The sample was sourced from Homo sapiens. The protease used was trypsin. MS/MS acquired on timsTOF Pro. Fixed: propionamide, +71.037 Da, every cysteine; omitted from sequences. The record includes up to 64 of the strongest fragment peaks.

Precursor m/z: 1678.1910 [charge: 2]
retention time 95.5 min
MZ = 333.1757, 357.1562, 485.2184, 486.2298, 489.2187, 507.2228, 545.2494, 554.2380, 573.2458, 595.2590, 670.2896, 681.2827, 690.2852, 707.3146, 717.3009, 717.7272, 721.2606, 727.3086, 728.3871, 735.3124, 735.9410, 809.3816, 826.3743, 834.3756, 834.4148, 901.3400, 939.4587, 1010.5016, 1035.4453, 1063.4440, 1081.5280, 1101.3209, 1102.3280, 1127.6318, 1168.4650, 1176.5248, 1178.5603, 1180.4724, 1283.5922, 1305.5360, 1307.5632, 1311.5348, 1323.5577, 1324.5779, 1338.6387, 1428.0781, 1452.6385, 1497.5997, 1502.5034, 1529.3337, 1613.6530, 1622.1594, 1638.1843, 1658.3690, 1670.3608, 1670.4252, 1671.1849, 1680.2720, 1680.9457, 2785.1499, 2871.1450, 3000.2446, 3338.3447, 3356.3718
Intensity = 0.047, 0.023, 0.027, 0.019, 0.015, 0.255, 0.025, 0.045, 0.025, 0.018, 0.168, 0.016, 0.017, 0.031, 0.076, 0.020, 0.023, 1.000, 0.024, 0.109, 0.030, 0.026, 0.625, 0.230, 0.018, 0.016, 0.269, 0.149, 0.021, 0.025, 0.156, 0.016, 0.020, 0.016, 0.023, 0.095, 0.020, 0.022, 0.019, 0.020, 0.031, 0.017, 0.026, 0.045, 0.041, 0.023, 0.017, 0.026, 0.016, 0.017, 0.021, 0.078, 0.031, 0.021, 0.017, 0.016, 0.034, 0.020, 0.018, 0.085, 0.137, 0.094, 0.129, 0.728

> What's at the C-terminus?
K = lysine.

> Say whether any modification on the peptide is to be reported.
Yes, list acetylation on the N-terminus and oxidation on M11.

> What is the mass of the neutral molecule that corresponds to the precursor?
3354.367 Da. Working: subtract the proton mass 1.00728 from the m/z, then multiply by 2.

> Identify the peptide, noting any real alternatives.
* (ac)-AGWQSYVDNLM(ox)CDGCCQEAAIVGYCDAK (99%)

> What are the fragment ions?
333.18 [y3], 507.22 [y4], 670.29 [y5], 727.31 [y6], 826.37 [y7], 939.46 [y8], 1010.50 [y9], 1081.53 [y10], 1338.64 [y12], 2871.15 [y24], 357.16 [b3], 485.22 [b4], 735.31 [b6], 834.38 [b7], 1063.44 [b9], 1176.52 [b10], 1323.56 [b11], 1497.60 [b12], 489.22 [y4-H2O], 554.24 [b5-H2O], 717.30 [b6-H2O], 1305.54 [b11-H2O], 2785.15 [b24-CH4SO], 707.31 [a6], 1035.45 [a9]

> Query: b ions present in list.
b3, b4, b6, b7, b9, b10, b11 and b12.

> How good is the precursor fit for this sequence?
The calculated m/z equals 1678.1953; accordingly, the error equals -2.5 ppm.

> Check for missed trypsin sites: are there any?
Count: 0.